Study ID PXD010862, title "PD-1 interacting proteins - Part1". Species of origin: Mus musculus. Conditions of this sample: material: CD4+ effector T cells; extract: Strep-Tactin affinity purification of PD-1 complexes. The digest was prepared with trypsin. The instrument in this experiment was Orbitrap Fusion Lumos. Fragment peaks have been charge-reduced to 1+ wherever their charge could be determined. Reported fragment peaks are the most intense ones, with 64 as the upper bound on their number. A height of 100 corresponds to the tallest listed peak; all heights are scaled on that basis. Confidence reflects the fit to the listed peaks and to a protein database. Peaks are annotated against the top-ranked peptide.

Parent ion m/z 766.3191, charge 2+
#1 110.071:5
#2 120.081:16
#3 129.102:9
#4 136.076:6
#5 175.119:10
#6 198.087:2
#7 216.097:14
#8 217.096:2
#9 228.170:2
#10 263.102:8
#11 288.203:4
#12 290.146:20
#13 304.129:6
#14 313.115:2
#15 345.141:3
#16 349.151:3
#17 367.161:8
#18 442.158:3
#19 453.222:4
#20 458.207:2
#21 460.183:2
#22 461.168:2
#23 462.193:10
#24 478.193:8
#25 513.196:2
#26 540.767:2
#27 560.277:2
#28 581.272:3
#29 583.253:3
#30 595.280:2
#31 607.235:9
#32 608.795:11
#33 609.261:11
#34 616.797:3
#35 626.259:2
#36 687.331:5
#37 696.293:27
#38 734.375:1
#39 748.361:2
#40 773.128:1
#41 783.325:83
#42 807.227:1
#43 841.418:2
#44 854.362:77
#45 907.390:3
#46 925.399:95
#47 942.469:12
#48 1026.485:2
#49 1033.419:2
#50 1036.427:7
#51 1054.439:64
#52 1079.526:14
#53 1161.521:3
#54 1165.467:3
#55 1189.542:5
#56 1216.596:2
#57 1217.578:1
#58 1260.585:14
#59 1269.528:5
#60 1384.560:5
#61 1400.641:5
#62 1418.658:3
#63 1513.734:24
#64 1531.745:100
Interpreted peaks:
175.119  y1
290.146  y2
462.193  y4
609.261  y5
696.293  y6
783.325  y7
854.362  y8
925.399  y9
1054.439  y10
1269.528  y12
1384.560  y13
263.102  b2
478.193  b4
607.235  b5
907.390  y9-H2O
1036.427  y10-H2O
1165.467  y11-NH3
626.259  y12-H2O^2+
460.183  b4-H2O
461.168  b4-NH3
198.087  int. SQ-H2O
216.097  int. SQ
345.141  int. SQE
120.081  imm. F
Rank 1: FS[+27.9949]SQEAASSFGDDR (90%)
PTMs: formylation on S2 | Calculated mass: 1530.6223 Da | Precursor mass error: +0.9 ppm | Intensity explained: 63% | Bonds covered: 11 of 13 | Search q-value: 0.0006 | Protein: Propionyl-CoA carboxylase alpha chain, mitochondrial (Pcca, Q91ZA3) | Precursor neutral mass: 1530.624 Da